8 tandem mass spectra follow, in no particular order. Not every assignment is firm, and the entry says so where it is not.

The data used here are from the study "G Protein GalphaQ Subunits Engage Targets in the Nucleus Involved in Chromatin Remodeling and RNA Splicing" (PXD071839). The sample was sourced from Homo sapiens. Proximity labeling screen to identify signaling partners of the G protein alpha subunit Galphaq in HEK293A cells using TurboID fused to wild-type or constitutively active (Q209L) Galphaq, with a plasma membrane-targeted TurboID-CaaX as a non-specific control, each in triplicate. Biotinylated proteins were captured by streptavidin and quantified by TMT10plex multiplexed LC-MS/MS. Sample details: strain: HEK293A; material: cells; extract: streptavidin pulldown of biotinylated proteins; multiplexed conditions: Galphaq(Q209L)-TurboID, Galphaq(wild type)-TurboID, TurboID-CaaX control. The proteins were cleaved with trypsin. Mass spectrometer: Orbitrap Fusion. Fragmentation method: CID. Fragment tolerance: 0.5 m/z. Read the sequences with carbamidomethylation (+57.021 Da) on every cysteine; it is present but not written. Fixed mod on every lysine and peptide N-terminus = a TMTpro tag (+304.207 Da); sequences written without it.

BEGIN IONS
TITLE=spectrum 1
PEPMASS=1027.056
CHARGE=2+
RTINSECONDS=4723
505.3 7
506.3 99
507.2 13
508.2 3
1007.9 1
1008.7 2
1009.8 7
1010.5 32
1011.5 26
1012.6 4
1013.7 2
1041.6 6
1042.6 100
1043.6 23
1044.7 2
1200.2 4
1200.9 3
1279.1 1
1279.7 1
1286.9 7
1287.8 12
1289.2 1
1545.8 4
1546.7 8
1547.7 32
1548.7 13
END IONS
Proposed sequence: not identified

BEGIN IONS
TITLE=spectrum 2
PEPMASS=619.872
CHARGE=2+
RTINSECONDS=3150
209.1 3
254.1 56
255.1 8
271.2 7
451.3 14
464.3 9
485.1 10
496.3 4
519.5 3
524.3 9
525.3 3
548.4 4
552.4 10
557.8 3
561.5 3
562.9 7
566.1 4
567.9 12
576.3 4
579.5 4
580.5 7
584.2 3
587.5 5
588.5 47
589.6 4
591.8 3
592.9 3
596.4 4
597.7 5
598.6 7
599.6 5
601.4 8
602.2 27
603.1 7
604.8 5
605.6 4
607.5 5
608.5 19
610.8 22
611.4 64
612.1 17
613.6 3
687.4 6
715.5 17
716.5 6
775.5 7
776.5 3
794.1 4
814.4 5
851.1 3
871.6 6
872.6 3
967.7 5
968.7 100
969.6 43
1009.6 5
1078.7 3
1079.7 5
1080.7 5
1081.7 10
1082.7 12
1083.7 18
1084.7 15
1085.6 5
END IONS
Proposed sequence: no peptide assigned

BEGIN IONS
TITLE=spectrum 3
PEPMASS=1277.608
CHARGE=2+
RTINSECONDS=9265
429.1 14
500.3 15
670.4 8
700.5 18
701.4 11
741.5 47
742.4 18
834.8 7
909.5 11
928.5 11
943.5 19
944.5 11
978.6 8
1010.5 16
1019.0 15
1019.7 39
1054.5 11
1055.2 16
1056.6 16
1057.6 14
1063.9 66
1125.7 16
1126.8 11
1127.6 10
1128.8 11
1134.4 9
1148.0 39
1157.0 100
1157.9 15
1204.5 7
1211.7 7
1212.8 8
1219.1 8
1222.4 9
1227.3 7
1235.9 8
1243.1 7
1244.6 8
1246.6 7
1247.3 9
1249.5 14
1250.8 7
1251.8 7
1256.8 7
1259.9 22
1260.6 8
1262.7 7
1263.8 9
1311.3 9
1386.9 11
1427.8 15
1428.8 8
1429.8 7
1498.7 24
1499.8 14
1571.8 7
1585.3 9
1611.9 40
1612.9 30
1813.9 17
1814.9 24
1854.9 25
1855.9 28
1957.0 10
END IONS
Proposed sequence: no reliable match

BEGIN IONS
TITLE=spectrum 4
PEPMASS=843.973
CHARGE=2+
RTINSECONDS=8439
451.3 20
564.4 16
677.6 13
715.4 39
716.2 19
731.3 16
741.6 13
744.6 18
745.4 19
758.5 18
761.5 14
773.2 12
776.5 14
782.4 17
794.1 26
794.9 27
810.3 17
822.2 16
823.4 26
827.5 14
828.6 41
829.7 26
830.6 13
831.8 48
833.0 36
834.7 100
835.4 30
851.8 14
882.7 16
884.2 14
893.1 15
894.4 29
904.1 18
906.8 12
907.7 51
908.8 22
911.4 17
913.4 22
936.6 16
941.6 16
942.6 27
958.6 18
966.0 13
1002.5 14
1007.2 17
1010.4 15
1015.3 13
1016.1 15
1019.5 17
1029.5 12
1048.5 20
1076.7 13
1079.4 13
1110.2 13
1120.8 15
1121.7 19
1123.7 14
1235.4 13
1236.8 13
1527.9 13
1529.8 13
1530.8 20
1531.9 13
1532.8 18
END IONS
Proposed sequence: no confident match

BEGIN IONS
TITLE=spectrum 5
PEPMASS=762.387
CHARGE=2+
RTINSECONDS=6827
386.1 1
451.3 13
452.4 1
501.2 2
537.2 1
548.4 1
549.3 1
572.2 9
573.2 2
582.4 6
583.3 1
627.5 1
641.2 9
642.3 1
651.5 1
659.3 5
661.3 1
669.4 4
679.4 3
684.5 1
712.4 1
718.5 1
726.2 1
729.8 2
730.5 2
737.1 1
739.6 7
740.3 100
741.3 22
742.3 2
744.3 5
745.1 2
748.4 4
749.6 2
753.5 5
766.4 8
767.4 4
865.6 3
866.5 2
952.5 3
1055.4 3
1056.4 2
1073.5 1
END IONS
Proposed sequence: unknown

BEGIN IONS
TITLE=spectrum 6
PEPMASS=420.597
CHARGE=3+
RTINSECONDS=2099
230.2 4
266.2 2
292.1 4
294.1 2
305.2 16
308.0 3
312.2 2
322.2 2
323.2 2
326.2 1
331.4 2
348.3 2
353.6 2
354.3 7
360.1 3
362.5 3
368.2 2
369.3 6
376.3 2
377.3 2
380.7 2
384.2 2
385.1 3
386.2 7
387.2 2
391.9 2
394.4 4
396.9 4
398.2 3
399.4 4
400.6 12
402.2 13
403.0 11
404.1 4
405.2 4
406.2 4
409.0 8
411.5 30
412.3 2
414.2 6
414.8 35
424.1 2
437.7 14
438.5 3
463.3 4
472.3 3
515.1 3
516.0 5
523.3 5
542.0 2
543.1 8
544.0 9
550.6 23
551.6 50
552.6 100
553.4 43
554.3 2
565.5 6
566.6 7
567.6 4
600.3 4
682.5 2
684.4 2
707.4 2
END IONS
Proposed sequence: none found

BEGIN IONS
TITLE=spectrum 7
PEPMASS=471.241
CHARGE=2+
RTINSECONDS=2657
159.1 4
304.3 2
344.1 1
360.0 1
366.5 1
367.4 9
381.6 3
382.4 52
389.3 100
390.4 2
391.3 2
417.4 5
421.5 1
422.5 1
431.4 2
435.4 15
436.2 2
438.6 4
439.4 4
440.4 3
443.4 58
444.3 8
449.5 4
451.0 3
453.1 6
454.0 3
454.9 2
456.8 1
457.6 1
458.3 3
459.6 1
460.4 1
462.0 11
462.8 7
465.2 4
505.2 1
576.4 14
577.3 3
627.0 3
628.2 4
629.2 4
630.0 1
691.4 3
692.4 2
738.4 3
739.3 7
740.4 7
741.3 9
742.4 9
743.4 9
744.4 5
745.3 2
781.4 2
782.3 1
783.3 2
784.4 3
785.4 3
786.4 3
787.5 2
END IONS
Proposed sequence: no confident match

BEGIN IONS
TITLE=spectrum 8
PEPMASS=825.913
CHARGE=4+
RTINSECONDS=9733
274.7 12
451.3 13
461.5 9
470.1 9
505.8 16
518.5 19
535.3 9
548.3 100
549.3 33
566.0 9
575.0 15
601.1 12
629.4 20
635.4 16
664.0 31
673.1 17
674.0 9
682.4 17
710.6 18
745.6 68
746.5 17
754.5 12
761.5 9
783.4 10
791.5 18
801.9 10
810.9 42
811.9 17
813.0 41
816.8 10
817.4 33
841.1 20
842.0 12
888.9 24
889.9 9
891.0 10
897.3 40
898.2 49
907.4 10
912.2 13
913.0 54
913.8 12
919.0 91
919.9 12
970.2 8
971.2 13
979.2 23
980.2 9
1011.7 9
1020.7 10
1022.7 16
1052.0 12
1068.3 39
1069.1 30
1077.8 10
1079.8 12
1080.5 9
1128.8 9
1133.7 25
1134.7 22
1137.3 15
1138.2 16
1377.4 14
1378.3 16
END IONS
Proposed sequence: no peptide assigned